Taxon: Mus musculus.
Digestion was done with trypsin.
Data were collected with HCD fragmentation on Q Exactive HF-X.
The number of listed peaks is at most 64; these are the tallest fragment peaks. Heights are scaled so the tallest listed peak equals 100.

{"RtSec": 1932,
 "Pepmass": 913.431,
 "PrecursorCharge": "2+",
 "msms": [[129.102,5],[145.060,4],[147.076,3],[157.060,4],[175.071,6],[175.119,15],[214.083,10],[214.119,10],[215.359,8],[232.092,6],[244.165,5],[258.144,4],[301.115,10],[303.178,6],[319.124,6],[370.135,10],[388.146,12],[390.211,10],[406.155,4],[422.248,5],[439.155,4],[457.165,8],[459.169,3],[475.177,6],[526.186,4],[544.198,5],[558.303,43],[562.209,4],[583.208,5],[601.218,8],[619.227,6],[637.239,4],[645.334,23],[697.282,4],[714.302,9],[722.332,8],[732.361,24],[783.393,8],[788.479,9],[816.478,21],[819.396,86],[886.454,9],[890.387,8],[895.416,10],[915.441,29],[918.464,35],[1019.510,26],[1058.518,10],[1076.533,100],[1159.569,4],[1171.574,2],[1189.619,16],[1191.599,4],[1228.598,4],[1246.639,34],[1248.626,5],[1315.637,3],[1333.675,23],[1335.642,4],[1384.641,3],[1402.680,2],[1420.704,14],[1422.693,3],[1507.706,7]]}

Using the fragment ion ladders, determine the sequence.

For precursor m/z 913.431 and charge 2+: neutral mass 1824.847 Da.

y-ion ladder, read starting at the C-terminus, from H2O plus a proton (19.018):
y1 175.119: +156.101 = R
y2 303.178: +128.059 = Q
y3 390.211: +87.033 = S
y5 558.303: +168.092 = a mass that would fit A + P
y6 645.334: +87.031 = S
y7 732.361: +87.027 = S
y8 819.396: +87.035 = S
y9 918.464: +99.068 = V
y10 1019.510: +101.046 = T
y11 1076.533: +57.023 = G
y12 1189.619: +113.086 = L/I
y13 1246.639: +57.020 = G
y14 1333.675: +87.036 = S
y15 1420.704: +87.029 = S
Between the last y ion and the whole peptide (MH+): 405.15 = a gap (residues unknown)

We read the b series from the N-terminus, starting from a proton (1.007):
b2 175.071: +174.064 = a mass that would fit A + C, or S + S
b3 232.092: +57.021 = G
b4 319.124: +87.032 = S
b5 406.155: +87.031 = S
b? 637.239: +231.084 = a mass that would fit C + Q

Sequence with mass gaps: [174.064]GSSSSGLGTVSSS[168.092]SQR. L stands for leucine or isoleucine, which have the same mass.

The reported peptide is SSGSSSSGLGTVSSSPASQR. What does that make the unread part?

174.064 Da is SS, whose residues add up to 174.064.
168.092 Da is PA, whose residues add up to 168.090.
Its calculated mass is 1824.845 Da, and the precursor gives 1824.847.

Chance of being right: 0.99
Fragment assignments: y1 = 175.119, y2 = 303.178, y3 = 390.211, y5 = 558.303, y6 = 645.334, y7 = 732.361, y8 = 819.396, y9 = 918.464, y10 = 1019.510, y11 = 1076.533, y12 = 1189.619, y13 = 1246.639, y14 = 1333.675, y15 = 1420.704, b2 = 175.071, b3 = 232.092, b4 = 319.124, b5 = 406.155, b8 = 637.239, y11-H2O = 1058.518, y15-H2O = 1402.680, b2-H2O = 157.060, b3-H2O = 214.083, b4-H2O = 301.115, b5-H2O = 388.146, b6-H2O = 475.177, b7-H2O = 562.209, b8-H2O = 619.227, b11-H2O = 890.387, a2 = 147.076, internal SG = 145.060, internal SGL = 258.144